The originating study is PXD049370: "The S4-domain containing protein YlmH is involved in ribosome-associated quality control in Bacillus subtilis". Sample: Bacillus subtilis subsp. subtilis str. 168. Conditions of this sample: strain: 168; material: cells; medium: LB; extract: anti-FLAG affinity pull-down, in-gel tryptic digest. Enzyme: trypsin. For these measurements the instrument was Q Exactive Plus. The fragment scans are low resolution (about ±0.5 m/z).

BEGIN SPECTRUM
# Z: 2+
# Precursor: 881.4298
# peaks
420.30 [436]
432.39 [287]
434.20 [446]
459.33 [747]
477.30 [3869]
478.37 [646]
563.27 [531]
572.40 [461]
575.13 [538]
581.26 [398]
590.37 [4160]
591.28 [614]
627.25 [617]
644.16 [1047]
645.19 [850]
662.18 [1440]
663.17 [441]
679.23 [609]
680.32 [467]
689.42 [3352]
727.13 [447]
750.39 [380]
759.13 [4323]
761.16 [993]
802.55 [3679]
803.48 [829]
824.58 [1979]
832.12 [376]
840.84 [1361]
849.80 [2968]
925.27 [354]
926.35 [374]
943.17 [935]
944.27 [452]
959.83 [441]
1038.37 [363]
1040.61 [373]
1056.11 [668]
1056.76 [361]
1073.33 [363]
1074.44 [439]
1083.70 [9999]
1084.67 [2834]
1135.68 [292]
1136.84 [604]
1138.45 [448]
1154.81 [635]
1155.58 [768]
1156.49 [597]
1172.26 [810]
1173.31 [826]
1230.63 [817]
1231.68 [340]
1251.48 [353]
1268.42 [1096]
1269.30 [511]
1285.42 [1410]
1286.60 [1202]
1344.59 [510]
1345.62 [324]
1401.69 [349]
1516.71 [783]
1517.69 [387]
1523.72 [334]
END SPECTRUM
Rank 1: NMDGNM(ox)PLALVIGSEGK
Match confidence: 0.99
PTMs: oxidation on M6; Elemental formula: C73H124N20O26S2; Precursor mass error: +0.8 ppm; Backbone bonds with an ion: 9 of 16; Source protein: Putative TrmH family tRNA/rRNA methyltransferase YacO (yacO, Q06753); Organism: Bacillus subtilis; Precursor neutral mass: 1760.845 Da
Peak identities:
- 420.30: y4
- 477.30: y5
- 590.37: y6
- 689.42: y7
- 802.55: y8
- 1083.70: y11
- 1230.63: y12
- 1516.71: y15
- 759.13: y15++
- 824.58: y16++
- 679.23: b6
- 1073.33: b10
- 1285.42: b12
- 459.33: y5-H2O
- 572.40: y6-H2O
- 662.18: b6-NH3
- 1155.58: b11-NH3
- 478.37: y5 isotope
- 591.28: y6 isotope
- 663.17: b6-NH3 isotope
- 803.48: y8 isotope
- 1084.67: y11 isotope
- 1156.49: b11-NH3 isotope
- 1231.68: y12 isotope
- 1286.60: b12 isotope
- 1517.69: y15 isotope